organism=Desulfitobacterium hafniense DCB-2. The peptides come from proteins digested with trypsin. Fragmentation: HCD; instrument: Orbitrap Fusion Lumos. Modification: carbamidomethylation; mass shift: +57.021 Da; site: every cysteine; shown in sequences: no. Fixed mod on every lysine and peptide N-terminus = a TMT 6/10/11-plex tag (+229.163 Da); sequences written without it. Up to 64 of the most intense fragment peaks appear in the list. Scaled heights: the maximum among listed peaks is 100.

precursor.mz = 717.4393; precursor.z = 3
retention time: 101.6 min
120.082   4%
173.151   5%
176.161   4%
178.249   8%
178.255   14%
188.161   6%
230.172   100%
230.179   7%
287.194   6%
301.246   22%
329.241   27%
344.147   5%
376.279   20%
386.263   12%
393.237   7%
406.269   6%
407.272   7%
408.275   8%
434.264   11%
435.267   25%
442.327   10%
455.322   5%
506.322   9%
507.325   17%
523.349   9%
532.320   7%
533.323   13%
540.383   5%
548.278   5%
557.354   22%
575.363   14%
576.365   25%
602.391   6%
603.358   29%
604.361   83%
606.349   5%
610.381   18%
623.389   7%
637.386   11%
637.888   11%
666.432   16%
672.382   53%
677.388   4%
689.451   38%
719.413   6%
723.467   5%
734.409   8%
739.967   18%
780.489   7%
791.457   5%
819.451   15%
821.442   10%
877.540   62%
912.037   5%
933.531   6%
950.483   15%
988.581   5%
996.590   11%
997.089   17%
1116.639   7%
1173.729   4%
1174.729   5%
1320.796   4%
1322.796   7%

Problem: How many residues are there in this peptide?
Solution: 13 residues.

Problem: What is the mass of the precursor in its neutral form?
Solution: 2149.296 Da, which is the difference m/z − 1.00728 multiplied by 3.

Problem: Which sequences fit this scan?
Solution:
* VIDDFPKPGISFK | near certain, 99%

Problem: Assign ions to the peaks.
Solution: {"120.08": "imm F", "230.17": "tag ion", "301.25": "a1", "329.24": "b1", "344.15": "internal IDD", "376.28": "y1", "442.33": "b2", "506.32": "y2-NH3", "523.35": "y2", "557.35": "b3", "602.39": "internal FPK", "610.38": "y3", "637.39": "b7²⁺", "637.89": "b7²⁺ 13C", "666.43": "y8²⁺", "672.38": "b4", "723.47": "y4", "739.97": "y9²⁺", "780.49": "y5", "791.46": "a5", "819.45": "b5", "877.54": "y6"}

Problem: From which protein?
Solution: Adenine phosphoribosyltransferase (apt, B8FQU0), residues 9 to 21.